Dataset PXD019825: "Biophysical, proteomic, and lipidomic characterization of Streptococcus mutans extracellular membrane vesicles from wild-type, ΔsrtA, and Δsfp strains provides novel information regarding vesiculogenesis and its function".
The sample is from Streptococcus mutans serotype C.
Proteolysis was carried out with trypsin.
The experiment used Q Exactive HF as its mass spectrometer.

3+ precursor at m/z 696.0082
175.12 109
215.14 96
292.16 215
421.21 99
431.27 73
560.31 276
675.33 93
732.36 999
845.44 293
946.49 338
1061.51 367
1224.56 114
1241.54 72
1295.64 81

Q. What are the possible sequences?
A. YKEIQEAYDTLGDEQKR
ID confidence: near certain

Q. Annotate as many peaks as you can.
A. 175.12 y1; 215.14 int(TL); 292.16 b2; 421.21 b3; 431.27 y3; 560.31 y4; 675.33 y5; 732.36 y6; 845.44 y7; 946.49 y8; 1061.51 y9

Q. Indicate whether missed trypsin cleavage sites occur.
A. Total missed: 2 (after K2 and K16).

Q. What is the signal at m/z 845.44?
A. m/z 845.44 is assigned as y7, that is, the last 7 residues (LGDEQKR), charge 1+.

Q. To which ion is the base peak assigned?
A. The signal at m/z 732.36 corresponds to y6, namely the last 6 residues (GDEQKR), charge 1+.

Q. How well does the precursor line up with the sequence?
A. m/z (calc) = 696.0078; error = +0.6 ppm.